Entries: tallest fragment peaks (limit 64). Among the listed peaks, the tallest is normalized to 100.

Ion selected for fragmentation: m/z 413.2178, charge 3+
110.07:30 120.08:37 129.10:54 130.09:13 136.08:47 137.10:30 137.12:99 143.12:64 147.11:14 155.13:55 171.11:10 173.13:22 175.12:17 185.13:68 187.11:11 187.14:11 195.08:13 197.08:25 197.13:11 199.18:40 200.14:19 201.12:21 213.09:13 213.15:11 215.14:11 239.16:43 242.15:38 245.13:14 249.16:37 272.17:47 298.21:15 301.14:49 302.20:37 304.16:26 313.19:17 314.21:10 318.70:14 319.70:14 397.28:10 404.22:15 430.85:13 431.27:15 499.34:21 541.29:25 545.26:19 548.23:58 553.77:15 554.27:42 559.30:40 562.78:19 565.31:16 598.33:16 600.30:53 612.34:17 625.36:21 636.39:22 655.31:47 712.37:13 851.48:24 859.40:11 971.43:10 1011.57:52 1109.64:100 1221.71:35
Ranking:
- LK[Label:13C(6)15N(2)]EEGNEQFK[Label:13C(6)15N(2)] (99%)
Elemental formula: C41[13C]12H84N10[15N]4O19 | Mass error: -0.4 ppm | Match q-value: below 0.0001 | Source protein: Tetratricopeptide repeat protein 1 (TTC1, Q99614) | Protein positions: 119-128 | Precursor neutral mass: 1236.632 Da
What each peak is: y1 (155.13), y2 (302.20), y4 (559.30), y7 (859.40), y9(2+) (562.78), b5 (565.31), y1-H2O (137.12), y4-H2O (541.29), y8-NH3 (971.43), y9-H2O(2+) (553.77), y9-NH3(2+) (554.27), immonium F (120.08)

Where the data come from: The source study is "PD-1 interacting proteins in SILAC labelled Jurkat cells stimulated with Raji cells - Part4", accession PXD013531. The sample material stems from Homo sapiens. Sample details: strain: Jurkat T cells with heavy-labelled Raji B cells; material: PD-1-OST affinity-purified complexes from cell lysate; extract: Strep-Tactin affinity purification. Enzyme used for proteolysis: trypsin. Instrument for these spectra: Orbitrap Fusion Lumos. Fragment m/z values are singly charged equivalents where a charge could be assigned, and as recorded otherwise.